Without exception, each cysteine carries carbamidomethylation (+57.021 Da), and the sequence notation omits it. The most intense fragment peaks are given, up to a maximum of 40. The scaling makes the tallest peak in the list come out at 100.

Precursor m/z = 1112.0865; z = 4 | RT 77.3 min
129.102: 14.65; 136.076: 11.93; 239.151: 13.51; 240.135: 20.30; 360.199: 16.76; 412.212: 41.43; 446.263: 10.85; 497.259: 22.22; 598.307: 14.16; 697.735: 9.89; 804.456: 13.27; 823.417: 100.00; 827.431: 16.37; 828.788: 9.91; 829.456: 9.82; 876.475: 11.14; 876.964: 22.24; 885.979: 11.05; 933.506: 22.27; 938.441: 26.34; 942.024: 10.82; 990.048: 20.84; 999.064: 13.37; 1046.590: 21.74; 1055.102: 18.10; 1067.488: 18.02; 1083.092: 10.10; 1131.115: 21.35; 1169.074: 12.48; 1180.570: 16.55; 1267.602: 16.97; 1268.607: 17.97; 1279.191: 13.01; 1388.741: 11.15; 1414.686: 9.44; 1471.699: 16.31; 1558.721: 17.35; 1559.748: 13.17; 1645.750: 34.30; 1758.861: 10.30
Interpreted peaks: [(360.199, "y(3)+ +ANR"), (497.259, "y(4)+ +H"), (598.307, "y(5)+ +T"), (823.417, "y(7)+ +PQ"), (412.212, "y(7)++"), (938.441, "y(8)+ +D"), (1067.488, "y(9)+ +E"), (1180.570, "y(10)+ +L"), (1267.602, "y(11)+ +S"), (1414.686, "y(12)+ +F"), (1471.699, "y(13)+ +G"), (1558.721, "y(14)+ +S"), (1645.750, "y(15)+ +S"), (1758.861, "y(16)+ +L"), (942.024, "b(17)++"), (1055.102, "b(19)++ +LL"), (239.151, "b(2)-H2O+"), (240.135, "b(2)-NH3+"), (827.431, "b(15)-NH3++"), (876.475, "b(16)-H2O++"), (876.964, "b(16)-NH3++"), (933.506, "b(17)-NH3++"), (990.048, "b(18)-NH3++"), (1046.590, "b(19)-NH3++"), (136.076, "Imm-Y"), (1268.607, "y(11)+ 13C")]
Ranked matches:
- QKAEADKNDKSVKDLVILLYETALLSSGFSLEDPQTHANR at M+1 [highly likely, 90%]
Mods: none
Formula: C194H315N53O66
Matched intensity: 77%
Cleavages seen: 15 of 39
Organism: Homo sapiens
Precursor neutral mass: 4444.317 Da (M+1 peak)
Order taken from the database: Q1-I17, Y20-L24, P34-Q35, A38-R40

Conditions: Species of origin: Homo sapiens. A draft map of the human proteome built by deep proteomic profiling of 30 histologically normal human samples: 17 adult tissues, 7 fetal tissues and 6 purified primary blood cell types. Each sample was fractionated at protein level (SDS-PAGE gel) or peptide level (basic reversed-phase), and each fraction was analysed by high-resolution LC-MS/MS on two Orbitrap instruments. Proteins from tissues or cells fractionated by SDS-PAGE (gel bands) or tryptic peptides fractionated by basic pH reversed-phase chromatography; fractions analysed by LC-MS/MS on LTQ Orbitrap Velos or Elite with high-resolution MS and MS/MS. Sample details: clinical group: histologically normal; time: fetal; material: ovary; extract: basic reversed-phase peptide fractionation; method: basic reversed-phase fractionation, LTQ Orbitrap Elite; fraction: 03. Digestion: trypsin. MS2 fragmentation method: HCD.